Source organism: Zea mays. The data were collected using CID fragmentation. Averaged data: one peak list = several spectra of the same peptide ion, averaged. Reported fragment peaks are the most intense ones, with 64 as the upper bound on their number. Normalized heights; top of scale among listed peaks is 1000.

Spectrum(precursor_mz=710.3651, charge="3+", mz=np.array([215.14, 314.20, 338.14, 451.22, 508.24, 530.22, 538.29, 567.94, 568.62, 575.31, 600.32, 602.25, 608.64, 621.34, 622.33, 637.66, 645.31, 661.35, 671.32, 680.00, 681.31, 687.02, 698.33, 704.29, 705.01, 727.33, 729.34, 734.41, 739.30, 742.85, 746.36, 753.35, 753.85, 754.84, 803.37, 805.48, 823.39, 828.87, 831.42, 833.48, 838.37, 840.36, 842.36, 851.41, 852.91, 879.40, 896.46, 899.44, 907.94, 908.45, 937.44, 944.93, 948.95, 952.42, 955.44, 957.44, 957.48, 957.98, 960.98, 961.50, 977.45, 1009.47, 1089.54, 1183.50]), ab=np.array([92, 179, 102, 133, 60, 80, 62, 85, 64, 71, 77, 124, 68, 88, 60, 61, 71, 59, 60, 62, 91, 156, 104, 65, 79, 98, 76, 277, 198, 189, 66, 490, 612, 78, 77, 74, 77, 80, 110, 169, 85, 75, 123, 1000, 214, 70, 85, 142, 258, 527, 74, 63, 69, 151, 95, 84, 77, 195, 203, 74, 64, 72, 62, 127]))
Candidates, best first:
#1 AHELGLLVLMDVVHSHASSN	high
Chemical formula: C92H149N27O29S
Theoretical neutral mass: 2128.0735 Da
Matched intensity: 24%
Backbone bonds with an ion: 12 of 19
Protein: 1,4-alpha-glucan-branching enzyme 2, chloroplastic/amyloplastic (SBE1, Q08047)
Location: 366-385
Protein's organism: Zea mays
Order taken from the database: A1-H2, M10-D11, S15-N20
Peaks accounted for: 338.14 is b3 | 451.22 is b4 | 508.24 is b5 | 602.25 is y6 | 621.34 is b6 | 622.33 is b6 M+1 | 698.33 is y13^2 | 734.41 is b7 | 739.30 is y7 | 746.36 is y14-NH3^2 | 805.48 is a8 | 831.42 is y16-NH3^2 | 833.48 is b8 | 838.37 is y8 | 896.46 is y17^2 | 937.44 is y9 | 960.98 is y18^2 | 1183.50 is y11